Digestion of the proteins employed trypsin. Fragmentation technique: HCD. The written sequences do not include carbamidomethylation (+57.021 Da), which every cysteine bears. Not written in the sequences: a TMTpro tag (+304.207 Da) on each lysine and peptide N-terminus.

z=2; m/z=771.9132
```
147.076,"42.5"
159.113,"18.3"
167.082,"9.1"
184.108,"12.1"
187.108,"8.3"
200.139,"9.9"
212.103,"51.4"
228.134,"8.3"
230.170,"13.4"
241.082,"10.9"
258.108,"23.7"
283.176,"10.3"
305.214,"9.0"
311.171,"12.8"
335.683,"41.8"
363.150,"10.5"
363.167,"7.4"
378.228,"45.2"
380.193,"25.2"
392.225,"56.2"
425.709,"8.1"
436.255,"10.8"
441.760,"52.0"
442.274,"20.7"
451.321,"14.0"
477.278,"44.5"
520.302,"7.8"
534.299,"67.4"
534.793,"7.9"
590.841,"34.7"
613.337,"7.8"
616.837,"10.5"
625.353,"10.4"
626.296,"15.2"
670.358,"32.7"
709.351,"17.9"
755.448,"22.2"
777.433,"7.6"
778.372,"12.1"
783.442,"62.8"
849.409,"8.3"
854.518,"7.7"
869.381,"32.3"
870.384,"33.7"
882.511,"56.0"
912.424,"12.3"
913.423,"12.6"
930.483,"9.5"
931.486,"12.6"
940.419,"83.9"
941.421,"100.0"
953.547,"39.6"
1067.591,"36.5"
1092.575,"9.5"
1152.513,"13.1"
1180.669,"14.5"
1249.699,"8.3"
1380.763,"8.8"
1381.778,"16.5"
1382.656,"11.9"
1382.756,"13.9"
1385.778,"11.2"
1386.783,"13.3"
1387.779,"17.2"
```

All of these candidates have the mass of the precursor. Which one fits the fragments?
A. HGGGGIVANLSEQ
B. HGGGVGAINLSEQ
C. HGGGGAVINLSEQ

A fits best. Ion matches (b and y): 16 for A, 11 for B and 12 for C.

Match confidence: confident, 99%
Marked peaks:
147.076  y1
363.150  y3
930.483  y9
442.274  b1
613.337  b4
670.358  b5
783.442  b6
392.225  b6^2
882.511  b7
441.760  b7^2
953.547  b8
477.278  b8^2
1067.591  b9
534.299  b9^2
1180.669  b10
590.841  b10^2
258.108  y2-18
1249.699  b11-18
625.353  b11-18^2
755.448  a6
854.518  a7
200.139  int. NL-28
228.134  int. NL
305.214  cleaved tag